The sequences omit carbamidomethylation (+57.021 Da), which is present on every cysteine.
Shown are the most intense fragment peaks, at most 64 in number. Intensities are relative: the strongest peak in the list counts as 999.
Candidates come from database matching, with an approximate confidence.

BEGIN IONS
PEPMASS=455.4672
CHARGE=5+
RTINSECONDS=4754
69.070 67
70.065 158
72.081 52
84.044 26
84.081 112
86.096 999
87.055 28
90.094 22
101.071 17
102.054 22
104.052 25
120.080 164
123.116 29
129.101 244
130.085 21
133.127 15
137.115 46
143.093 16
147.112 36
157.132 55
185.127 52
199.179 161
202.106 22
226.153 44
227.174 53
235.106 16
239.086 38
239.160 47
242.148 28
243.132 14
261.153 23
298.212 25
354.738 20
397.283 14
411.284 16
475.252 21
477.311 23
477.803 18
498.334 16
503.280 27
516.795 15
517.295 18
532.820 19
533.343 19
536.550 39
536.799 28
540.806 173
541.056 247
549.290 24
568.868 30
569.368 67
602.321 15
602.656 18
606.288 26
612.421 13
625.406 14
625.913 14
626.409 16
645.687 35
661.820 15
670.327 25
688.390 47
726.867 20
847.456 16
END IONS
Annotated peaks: {"70.065": "imm(P)", "84.044": "imm(E-H2O)", "84.081": "imm(K-NH3)", "86.096": "imm(L/I)", "87.055": "imm(N)", "101.071": "imm(Q)", "102.054": "imm(E)", "120.080": "imm(F)", "129.101": "y1-H2O", "130.085": "y1-NH3", "147.112": "y1", "199.179": "int(LL-CO)", "226.153": "int(PK)", "227.174": "int(LL)", "242.148": "int(IQ)", "243.132": "int(EL)", "261.153": "y2", "354.738": "b6++", "411.284": "b7++", "475.252": "y8++", "498.334": "int(KIQK)", "503.280": "y4", "645.687": "y16+++", "661.820": "y11-NH3++", "670.327": "y11++", "688.390": "y6", "726.867": "y12++", "847.456": "y14++"}
Top hit: IPKIQKLLQDFFNGKELNK [0.99]
Monoisotopic mass: 2272.2943 Da | Precursor mass error: +2.3 ppm | Share of listed intensity explained: 64% | Observed mass: 2272.300 Da | Stretches of unproven order: I1-K3, I4-Q5, Q9-F11, F12-N13, G14-K15, E16-L17

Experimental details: The biological source of the sample is Homo sapiens. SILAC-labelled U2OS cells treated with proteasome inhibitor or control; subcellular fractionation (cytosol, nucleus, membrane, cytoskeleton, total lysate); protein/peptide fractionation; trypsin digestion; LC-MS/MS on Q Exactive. Sample details: strain: U2OS; material: cells; method: SILAC labelling, Q Exactive. Digestion enzyme: trypsin. Note that fragmentation was by HCD.